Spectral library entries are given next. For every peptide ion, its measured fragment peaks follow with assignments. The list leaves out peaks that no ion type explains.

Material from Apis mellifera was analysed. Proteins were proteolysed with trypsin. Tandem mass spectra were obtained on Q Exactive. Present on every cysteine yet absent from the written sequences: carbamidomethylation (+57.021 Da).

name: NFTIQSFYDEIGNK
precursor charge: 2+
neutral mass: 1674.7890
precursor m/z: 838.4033
120.081 54 Imm-F
129.102 75 y1-H2O
130.086 12 y1-NH3
136.075 46 Imm-Y
147.113 36 y1
187.145 26 internal TI-CO
197.129 34 internal TI-H2O
215.139 11 internal TI
234.123 41 a2
262.118 56 b2
318.176 43 y3
345.155 100 b3-H2O
363.167 26 b3
431.262 16 y4
458.237 12 b4-H2O
560.306 9 y5
1001.466 12 b8
1072.483 20 y9
1183.536 24 y10-NH3
1313.614 17 y11
Assignment confidence: 0.99

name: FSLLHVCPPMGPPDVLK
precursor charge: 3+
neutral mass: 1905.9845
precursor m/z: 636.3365
110.072 48 Imm-H
120.081 92 Imm-F
129.103 48 y1-H2O
130.086 24 y1-NH3
147.113 35 y1
201.124 18 internal SL
207.113 15 a2
237.133 15 internal HV
260.196 20 y2
310.139 23 internal PPD
571.345 27 y5
598.335 10 b5
668.397 74 y6
697.400 22 b6
725.419 100 y7
856.461 21 y8
857.428 72 b7
953.512 45 y9
954.484 19 b8
1050.561 32 y10
Assignment confidence: 0.99

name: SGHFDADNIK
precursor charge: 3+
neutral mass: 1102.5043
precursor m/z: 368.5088
110.072 59 Imm-H
120.081 100 Imm-F
129.103 49 y1-H2O
130.087 27 y1-NH3
147.113 39 y1
167.093 16 internal GH-CO
195.088 34 internal GH
230.078 19 internal DN
260.198 12 y2
264.109 16 b3-H2O
282.119 22 b3
301.116 4 internal ADN
308.135 4 b6^2
374.241 9 y3
429.190 5 b4
457.182 8 internal GHFD
489.268 18 y4
526.204 10 b5-H2O
544.214 14 b5
560.305 13 y5
822.388 5 y7
Assignment confidence: 0.99